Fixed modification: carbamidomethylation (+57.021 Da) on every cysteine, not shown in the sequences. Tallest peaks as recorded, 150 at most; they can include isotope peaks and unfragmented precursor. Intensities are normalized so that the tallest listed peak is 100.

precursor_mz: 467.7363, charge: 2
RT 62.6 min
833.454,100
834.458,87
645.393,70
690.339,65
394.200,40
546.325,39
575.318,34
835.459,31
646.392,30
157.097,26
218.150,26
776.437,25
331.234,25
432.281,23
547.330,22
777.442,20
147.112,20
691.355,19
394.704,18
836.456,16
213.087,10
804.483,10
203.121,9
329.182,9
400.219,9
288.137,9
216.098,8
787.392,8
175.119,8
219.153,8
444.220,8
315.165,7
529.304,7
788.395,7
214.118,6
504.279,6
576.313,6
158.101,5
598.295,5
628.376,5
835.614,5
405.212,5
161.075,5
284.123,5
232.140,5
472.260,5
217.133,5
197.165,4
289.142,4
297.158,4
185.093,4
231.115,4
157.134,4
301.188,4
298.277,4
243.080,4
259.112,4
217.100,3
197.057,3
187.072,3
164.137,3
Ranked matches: {"FPDAVTER": 0.99}
PTMs: none | Theoretical neutral mass: 933.4556 Da | Precursor mass error: +2.6 ppm | Intensity explained: 21% | Backbone bonds with an ion: 6 of 7 | Residues the ladder does not order: T6-E7
Interpreted peaks: 175.119 y1; 217.133 a2; 284.123 int PDA; 394.200 y7++; 394.704 y7++ 13C; 405.212 y3; 504.279 y4; 575.318 y5; 690.339 y6; 787.392 y7; 788.395 y7 13C
Looks chimeric with: VGMVNTLAK, charge 2, m/z 466.77; its peaks: 147.112 y1; 157.097 b2; 218.150 y2; 288.137 b3; 331.234 y3; 432.281 y4; 546.325 y5; 645.393 y6; 776.437 y7; 833.454 y8

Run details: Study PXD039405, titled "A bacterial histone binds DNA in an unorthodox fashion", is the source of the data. Sample conditions: organism: Bdellovibrio bacteriovorus; material: cells; extract: whole cell extract; method: Q Exactive, HCD, 120 min gradient. Enzymatic digestion was performed using trypsin. Fragmented using HCD.